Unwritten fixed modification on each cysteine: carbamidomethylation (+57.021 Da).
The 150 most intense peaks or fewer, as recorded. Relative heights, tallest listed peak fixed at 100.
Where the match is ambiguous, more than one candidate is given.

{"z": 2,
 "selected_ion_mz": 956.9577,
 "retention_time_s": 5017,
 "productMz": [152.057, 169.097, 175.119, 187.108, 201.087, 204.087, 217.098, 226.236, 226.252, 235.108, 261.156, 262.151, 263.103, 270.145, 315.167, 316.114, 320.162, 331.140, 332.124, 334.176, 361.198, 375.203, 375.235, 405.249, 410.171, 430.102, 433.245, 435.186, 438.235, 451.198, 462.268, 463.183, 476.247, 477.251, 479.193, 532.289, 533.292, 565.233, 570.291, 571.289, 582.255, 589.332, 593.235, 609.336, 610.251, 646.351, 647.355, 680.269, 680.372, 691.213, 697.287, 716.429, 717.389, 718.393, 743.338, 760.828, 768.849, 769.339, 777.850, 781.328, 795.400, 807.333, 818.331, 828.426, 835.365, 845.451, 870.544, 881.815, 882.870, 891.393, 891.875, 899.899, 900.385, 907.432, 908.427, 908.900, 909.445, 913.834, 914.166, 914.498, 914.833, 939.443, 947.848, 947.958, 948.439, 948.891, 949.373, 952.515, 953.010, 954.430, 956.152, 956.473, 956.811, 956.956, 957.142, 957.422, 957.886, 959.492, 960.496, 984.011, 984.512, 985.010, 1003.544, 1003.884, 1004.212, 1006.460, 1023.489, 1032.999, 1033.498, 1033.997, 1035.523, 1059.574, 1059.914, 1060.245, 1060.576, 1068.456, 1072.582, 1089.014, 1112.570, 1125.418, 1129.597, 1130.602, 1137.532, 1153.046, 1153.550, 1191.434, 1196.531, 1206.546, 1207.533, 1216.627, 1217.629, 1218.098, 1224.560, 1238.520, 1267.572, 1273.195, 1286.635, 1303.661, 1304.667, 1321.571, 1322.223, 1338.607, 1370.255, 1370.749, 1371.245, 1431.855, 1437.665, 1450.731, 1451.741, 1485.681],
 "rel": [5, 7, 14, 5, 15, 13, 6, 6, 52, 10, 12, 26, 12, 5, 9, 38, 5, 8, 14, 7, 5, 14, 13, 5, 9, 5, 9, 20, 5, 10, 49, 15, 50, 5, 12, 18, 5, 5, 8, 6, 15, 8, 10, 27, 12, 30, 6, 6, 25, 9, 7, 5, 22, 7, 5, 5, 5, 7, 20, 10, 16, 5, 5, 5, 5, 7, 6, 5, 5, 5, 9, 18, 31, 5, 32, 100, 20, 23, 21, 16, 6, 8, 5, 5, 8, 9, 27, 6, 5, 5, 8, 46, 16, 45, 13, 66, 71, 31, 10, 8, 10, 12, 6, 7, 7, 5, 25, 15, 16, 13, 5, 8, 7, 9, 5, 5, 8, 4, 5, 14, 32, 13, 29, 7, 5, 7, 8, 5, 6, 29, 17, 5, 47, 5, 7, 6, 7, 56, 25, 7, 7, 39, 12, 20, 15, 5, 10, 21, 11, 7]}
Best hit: AEDFFSSGLNQAGITNNK 0.99
Mods: none
Chemical formula: C82H125N23O30
Monoisotopic mass: 1911.8963 Da
Backbone bonds with an ion: 15 of 17
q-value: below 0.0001
Annotated peaks:
261.16: y2
375.20: y3
476.25: y4
589.33: y5
646.35: y6
717.39: y7
845.45: y8
959.49: y9
1072.58: y10
1129.60: y11
1216.63: y12
1303.66: y13
1450.73: y14
201.09: b2
316.11: b3
463.18: b4
610.25: b5
697.29: b6
954.43: b9
1068.46: b10
1196.53: b11
1267.57: b12
1437.67: b14
828.43: y8-NH3
1112.57: y11-NH3
1286.64: y13-NH3
435.19: a4
582.26: a5
947.96: precursor-H2O++
948.44: precursor-NH3++
956.96: precursor++
410.17: DFF internal
477.25: y4 13C
647.36: y6 13C
718.39: y7 13C
960.50: y9 13C
1130.60: y11 13C
1217.63: y12 13C
1304.67: y13 13C
1451.74: y14 13C

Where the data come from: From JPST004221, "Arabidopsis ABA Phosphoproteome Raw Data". Sample from Arabidopsis thaliana. Recorded for this sample: strain: Col-0; genotype: wild type; material: root; treatment: abscisic acid (ABA); dose: 50 µM; time: 0 min; extract: phosphopeptide enrichment (HAMMOC). Peptides were produced with trypsin as the protease. Instrument and fragmentation method: Q Exactive, HCD.